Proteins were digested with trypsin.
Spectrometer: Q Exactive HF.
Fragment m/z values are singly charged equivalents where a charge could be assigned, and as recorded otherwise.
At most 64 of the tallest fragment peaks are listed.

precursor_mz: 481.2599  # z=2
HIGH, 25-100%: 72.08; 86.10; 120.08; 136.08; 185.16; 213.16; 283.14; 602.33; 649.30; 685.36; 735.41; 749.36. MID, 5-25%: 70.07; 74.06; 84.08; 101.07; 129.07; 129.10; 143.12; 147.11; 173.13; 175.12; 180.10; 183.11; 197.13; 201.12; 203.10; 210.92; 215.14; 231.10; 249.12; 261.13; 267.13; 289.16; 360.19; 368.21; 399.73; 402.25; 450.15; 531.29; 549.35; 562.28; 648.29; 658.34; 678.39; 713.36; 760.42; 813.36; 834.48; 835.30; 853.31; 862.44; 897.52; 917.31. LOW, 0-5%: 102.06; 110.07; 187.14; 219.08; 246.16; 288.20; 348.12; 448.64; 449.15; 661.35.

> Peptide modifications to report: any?
Yes. What should be reported: oxidation on M3.

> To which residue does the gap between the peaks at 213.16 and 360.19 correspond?
Spacing 147.03 -> methionine (M) with oxidation, residue mass 147.04.

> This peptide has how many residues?
It has 8 residues.

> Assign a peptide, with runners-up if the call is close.
1) VIM[Oxidation]AEINR | 0.99

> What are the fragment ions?
  72.08 immonium V
  86.10 immonium L/I
  102.06 immonium E
  175.12 y1
  185.16 a2
  213.16 b2
  219.08 internal-M[Oxidation]A
  261.13 internal-IM[Oxidation]
  289.16 y2
  348.12 internal-M[Oxidation]AE
  360.19 b3
  402.25 y3
  531.29 y4
  602.33 y5
  685.36 y6-CH4SO
  749.36 y6
  862.44 y7

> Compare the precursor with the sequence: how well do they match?
Against the calculated m/z of 481.2604, the error is -1.0 ppm.

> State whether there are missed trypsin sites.
None.

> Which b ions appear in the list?
b2 and b3.

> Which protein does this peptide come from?
NADH-quinone oxidoreductase subunit D (nuoD, A0A2K5AP99), residues 126 to 133.